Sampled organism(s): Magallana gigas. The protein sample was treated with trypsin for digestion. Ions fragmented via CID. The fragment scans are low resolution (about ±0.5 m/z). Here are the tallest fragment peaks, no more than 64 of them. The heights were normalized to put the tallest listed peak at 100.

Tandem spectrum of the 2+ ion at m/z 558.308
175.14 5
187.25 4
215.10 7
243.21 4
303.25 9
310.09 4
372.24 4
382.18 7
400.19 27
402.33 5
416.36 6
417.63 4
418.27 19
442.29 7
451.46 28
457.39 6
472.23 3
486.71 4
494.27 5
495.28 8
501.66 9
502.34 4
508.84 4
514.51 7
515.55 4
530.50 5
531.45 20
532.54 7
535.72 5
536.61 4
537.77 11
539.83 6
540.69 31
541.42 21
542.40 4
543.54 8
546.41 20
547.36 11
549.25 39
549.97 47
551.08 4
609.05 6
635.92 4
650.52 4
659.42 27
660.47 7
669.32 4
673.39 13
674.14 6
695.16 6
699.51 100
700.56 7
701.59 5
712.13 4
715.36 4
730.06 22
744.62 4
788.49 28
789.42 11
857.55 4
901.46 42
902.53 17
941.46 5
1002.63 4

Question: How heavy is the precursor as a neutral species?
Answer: In daltons, 1114.601, from (m/z − 1.00728) × 2.

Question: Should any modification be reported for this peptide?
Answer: No.

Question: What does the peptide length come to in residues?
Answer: The peptide has 9 residues.

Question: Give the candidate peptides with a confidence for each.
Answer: {"ITLEQDLQR": "99%"}

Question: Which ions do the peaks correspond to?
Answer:
mz,ion
901.46,y7+
549.25,precursor-H2O++
451.46,y7++
788.49,y6+
659.42,y5+
531.45,y4+
902.53,y7+ M+1
789.42,y6+ M+1
303.25,y2+
215.10,b2+
532.54,y4+ M+1
660.47,y5+ M+1
416.36,y3+
457.39,b4+
941.46,b8+
175.14,y1+
187.25,a2+
1002.63,y8+

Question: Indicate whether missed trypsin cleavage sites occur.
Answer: There are none.

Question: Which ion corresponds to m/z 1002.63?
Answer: m/z 1002.63 is identified as y8+, representing the last 8 residues (TLEQDLQR), charge 1+.

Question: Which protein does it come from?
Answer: Myosin motor domain-containing protein (A0A8W8K1C0), residues 1447 to 1455 (other genes whose proteins hold it: 2).